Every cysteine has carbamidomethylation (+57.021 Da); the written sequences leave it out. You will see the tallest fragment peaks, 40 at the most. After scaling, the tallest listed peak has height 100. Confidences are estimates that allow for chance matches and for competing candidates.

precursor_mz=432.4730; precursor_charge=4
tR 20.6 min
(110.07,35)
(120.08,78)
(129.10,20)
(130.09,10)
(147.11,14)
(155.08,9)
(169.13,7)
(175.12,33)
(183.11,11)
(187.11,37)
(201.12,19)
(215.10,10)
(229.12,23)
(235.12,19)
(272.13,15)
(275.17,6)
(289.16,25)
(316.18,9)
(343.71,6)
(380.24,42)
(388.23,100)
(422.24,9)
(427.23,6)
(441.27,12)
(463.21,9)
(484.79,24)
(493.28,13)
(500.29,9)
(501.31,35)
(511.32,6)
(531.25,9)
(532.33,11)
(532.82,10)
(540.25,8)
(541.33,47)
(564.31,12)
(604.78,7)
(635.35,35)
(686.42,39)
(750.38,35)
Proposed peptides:
1. HPVSCKDTPGFIVNR - 99%
Theoretical neutral mass: 1725.8621 Da | Precursor error: +0.5 ppm | Intensity explained: 50% | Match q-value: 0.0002 | Taxon: Homo sapiens | Measured neutral mass: 1725.863 Da | Stretches of unproven order: H1-P2, V3-T8, P9-G10
Matched peaks:
- y3, 388.23
- immonium F, 120.08
- internal-VS, 187.11
- immonium H, 110.07
- y4, 501.31
- y1, 175.12
- y2, 289.16
- b2, 235.12
- y2-NH3, 272.13
- b10-H2O++, 531.25
- b8++, 463.21
- internal-PG, 155.08
- b3-H2O, 316.18
- b10++, 540.25
- b11-H2O++, 604.78

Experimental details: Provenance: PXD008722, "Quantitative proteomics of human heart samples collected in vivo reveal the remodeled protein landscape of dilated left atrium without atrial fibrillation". Source organism: Homo sapiens. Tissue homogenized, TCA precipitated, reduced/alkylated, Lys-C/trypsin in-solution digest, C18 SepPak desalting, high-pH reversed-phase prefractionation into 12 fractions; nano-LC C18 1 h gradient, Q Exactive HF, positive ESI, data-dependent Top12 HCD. Recorded for this sample: material: right atrium biopsy; clinical group: mitral valve regurgitation; fraction: 5. enzyme=trypsin. Dissociation method: HCD.